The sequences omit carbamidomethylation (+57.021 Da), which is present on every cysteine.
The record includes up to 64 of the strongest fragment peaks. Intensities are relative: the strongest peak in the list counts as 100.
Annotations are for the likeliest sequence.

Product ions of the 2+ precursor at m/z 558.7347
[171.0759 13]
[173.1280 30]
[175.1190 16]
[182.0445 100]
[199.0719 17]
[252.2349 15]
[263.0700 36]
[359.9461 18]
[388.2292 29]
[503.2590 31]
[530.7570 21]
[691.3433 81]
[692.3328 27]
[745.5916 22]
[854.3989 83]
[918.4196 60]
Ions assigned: 175.12 = y1, 388.23 = y3, 503.26 = y4, 691.34 = y6, 854.40 = y7, 263.07 = b2, 199.07 = b2-CH4SO
Suggested sequence: DM(ox)YSTDVNR
ID confidence: 0.75
Other candidates: DM(ox)YSSEVNR (prob. 0.20)
Another sequence also explains some of the peaks.
Precursor neutral mass: 1115.455 Da

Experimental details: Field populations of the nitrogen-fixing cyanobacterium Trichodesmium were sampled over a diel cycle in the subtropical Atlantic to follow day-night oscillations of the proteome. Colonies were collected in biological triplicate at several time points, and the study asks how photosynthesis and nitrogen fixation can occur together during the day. Sample conditions: organism: Trichodesmium; material: colonies of mixed morphology; setting: open ocean surface, subtropical Atlantic; extract: SDS protein extract, tryptic digest. Cleaved with trypsin. The mass spectrometer was Q Exactive HF.